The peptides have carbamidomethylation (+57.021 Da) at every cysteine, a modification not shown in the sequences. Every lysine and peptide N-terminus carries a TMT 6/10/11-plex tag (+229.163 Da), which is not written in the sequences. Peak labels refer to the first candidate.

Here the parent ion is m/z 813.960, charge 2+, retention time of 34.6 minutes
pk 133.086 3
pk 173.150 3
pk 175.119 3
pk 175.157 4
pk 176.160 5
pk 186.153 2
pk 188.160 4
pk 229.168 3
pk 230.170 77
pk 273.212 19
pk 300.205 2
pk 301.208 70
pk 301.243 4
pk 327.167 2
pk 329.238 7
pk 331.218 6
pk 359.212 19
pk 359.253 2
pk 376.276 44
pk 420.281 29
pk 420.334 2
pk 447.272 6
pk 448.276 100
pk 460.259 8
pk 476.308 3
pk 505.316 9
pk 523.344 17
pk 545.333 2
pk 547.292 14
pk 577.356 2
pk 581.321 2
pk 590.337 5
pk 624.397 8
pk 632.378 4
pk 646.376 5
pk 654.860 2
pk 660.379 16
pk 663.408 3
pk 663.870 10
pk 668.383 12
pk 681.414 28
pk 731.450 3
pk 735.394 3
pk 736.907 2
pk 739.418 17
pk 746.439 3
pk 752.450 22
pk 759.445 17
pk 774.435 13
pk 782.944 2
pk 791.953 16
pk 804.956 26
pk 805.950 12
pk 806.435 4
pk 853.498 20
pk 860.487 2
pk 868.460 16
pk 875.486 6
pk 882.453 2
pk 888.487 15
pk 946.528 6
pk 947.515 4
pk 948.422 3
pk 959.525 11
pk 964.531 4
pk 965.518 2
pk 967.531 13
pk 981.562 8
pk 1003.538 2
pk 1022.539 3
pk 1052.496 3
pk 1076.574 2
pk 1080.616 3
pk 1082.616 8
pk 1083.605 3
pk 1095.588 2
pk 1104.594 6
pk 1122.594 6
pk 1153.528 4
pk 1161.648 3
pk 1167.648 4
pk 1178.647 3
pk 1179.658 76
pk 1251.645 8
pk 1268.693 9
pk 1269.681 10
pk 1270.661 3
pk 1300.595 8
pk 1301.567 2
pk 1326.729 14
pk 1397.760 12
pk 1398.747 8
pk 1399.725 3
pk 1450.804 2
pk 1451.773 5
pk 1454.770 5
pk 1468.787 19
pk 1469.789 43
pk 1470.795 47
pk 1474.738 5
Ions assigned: 230.170 is whole tag, 273.212 is a_1, 301.208 is b_1, 327.167 is internal PTQ, 359.253 is y_1-NH3, 376.276 is y_1, 420.281 is a_2, 448.276 is b_2, 523.344 is y_2, 545.333 is b_3, 581.321 is y_9-H2O(2+), 590.337 is y_9(2+), 624.397 is y_3, 646.376 is b_4, 654.860 is y_10-H2O(2+), 663.408 is y_4-H2O, 663.870 is y_10(2+), 681.414 is y_4, 746.439 is a_5, 752.450 is y_5, 774.435 is b_5, 804.956 is parent-H2O(2+), 853.498 is y_6, 875.486 is b_6, 946.528 is b_7, 964.531 is y_7-NH3, 981.562 is y_7, 1003.538 is b_8, 1082.616 is y_8, 1104.594 is b_9, 1161.648 is y_9-H2O, 1179.658 is y_9, 1251.645 is b_10, 1326.729 is y_10
Rank 1: AFPTQTAGTFK, 99%
PTMs: only the fixed ones | Calculated mass: 1625.9183 Da | Bonds covered: 10 of 10 | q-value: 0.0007 | Neutral mass: 1625.905 Da

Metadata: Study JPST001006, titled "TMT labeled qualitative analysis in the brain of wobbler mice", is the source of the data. Organism of origin: Mus musculus. Experimental condition: material: brain; tmt mix: wobbler and wild type; fraction: 5. The protease used was trypsin. These spectra were measured on Q Exactive.